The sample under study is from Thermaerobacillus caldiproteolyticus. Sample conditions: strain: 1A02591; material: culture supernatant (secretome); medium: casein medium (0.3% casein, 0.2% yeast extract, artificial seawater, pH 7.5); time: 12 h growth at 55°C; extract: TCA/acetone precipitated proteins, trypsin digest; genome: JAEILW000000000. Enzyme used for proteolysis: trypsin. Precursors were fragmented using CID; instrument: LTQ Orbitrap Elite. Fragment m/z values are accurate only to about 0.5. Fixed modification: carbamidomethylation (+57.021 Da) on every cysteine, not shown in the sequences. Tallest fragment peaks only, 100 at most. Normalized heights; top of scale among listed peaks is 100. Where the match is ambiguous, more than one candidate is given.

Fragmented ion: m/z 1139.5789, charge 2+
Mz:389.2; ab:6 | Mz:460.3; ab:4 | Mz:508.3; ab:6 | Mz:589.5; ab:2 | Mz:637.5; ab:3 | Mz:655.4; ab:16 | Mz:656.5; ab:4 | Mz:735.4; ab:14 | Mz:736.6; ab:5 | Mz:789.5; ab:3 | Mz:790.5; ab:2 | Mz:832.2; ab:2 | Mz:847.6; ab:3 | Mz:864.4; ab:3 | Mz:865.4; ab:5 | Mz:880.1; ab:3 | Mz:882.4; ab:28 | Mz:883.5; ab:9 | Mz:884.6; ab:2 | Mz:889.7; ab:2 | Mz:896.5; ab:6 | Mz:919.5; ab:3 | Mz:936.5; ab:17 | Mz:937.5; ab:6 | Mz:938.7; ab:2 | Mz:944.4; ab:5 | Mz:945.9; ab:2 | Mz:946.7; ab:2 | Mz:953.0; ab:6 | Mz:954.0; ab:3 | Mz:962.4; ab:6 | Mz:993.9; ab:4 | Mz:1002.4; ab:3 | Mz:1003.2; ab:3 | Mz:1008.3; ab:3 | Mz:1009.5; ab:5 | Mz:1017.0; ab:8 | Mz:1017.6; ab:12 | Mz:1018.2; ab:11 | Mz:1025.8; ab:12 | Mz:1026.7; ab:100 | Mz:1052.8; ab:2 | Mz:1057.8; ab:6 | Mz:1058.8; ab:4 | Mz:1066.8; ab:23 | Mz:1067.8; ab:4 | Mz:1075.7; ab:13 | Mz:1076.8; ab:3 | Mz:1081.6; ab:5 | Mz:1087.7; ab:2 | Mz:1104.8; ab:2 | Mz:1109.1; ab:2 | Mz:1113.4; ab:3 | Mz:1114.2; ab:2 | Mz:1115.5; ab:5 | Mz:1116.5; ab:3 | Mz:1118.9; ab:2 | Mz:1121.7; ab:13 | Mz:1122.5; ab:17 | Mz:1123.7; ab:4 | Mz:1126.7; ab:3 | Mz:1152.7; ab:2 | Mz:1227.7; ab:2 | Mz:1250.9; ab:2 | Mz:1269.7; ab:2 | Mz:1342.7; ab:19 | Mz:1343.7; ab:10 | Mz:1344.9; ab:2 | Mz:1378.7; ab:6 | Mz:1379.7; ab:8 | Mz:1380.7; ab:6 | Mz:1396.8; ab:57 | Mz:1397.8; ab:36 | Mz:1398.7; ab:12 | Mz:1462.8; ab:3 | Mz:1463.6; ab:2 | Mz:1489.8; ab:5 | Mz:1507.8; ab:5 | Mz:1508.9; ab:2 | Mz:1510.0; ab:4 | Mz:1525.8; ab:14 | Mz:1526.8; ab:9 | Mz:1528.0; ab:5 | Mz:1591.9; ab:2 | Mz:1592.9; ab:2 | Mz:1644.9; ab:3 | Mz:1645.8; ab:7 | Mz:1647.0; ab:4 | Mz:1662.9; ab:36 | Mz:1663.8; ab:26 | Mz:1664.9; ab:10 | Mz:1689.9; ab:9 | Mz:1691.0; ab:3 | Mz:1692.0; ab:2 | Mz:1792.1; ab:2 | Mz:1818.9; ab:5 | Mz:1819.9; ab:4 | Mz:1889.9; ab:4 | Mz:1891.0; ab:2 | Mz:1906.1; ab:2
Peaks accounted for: 389.2 y3, 589.5 y5, 735.4 b6-H2O, 736.6 b6-H2O iso1, 789.5 y7, 864.4 b7-H2O, 865.4 b7-NH3, 882.4 b7, 883.5 b7 iso1, 919.5 y8-NH3, 936.5 y8, 937.5 y8 iso1, 1017.0 y17-H2O^2+, 1066.8 b18^2+, 1126.7 b9, 1152.7 y10, 1227.7 b10, 1342.7 b11, 1343.7 b11 iso1, 1378.7 y12-H2O, 1379.7 y12-NH3, 1380.7 y12-NH3 iso1, 1396.8 y12, 1397.8 y12 iso1, 1489.8 b12, 1507.8 y13-H2O, 1508.9 y13-H2O iso1, 1525.8 y13, 1526.8 y13 iso1, 1644.9 y14-H2O, 1645.8 y14-NH3, 1647.0 y14-NH3 iso1, 1662.9 y14, 1663.8 y14 iso1, 1689.9 b14, 1691.0 b14 iso1, 1818.9 b15, 1819.9 b15 iso1, 1889.9 b16, 1891.0 b16 iso1
Leading candidate: VQPYKHEPFTDFTVEANKK
Estimated probability: 0.99
Mods: none | Monoisotopic mass: 2277.1430 Da | Mass error: +0.1 ppm | Backbone bonds with an ion: 11 of 18 | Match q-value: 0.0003 | Protein: 1-pyrroline-5-carboxylate dehydrogenase (rocA, A0A7V9ZA40) | Order not fixed by the main ion series: V1-K5, P8-F9, T13-V14, N17-K18